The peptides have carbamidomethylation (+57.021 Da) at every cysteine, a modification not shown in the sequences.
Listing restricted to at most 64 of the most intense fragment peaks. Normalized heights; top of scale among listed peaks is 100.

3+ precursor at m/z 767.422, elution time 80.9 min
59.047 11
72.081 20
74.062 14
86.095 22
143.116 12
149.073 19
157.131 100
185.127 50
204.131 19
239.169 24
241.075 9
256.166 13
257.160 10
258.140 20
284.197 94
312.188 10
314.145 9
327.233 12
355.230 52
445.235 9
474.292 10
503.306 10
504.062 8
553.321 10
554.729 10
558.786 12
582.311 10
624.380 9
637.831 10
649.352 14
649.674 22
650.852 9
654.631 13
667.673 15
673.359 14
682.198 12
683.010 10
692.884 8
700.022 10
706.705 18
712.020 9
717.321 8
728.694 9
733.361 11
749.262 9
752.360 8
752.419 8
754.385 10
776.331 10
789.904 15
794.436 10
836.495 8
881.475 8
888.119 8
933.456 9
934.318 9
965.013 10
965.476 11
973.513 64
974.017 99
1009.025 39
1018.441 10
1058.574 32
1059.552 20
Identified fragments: nothing assigned
First choice: unassigned
Neutral mass: 2299.244 Da

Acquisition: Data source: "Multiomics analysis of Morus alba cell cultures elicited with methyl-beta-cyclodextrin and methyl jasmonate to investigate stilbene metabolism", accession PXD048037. The sample was prepared from Morus alba. Sample conditions: material: suspension culture cells; extract: total protein, phenol extraction, tryptic digest. Peptides were generated by digestion with trypsin. These are CID spectra acquired on 6550 iFunnel Q-TOF LC/MS.